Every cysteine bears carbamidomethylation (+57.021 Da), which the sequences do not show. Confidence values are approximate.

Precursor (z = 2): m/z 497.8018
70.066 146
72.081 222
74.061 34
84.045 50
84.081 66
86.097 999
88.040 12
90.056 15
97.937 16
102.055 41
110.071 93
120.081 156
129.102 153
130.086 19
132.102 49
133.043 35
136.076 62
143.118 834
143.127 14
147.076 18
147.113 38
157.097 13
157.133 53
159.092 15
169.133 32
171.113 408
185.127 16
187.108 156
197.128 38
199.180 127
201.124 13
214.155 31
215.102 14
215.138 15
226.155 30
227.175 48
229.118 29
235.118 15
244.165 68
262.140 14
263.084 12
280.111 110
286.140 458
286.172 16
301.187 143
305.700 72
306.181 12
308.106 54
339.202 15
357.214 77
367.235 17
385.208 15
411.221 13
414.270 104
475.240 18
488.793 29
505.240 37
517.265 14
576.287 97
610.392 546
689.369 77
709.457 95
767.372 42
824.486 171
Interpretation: GLDVPVLGPK [99%]
PTMs: none; Calculated mass: 993.5859 Da; Mass error: +3.2 ppm; Matched intensity: 78%; Organism: Nematostella vectensis; Order not shown by the fragments: G1-L2, P5-V6
Peak assignments: immonium P at 70.066, immonium V at 72.081, immonium K-17 at 84.081, immonium L/I at 86.097, immonium D at 88.040, y1-18 at 129.102, y1-17 at 130.086, a2 at 143.118, y1 at 147.113, int(VP-28) at 169.133, b2 at 171.113, int(DV-28) at 187.108, int(VP) at 197.128, int(LD-28) at 201.124, int(DV) at 215.102, y2-18 at 226.155, int(LD) at 229.118, y2 at 244.165, b3 at 286.140, y3 at 301.187, y6(2+) at 305.700, a4 at 357.214, int(PVLG) at 367.235, b4 at 385.208, int(DVPV) at 411.221, y4 at 414.270, parent-18(2+) at 488.793, y6 at 610.392, y7 at 709.457, y8 at 824.486

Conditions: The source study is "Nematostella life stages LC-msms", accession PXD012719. Species sampled: Nematostella vectensis. Protein digestion was performed with trypsin. Instrument: Q Exactive (fragmentation by HCD).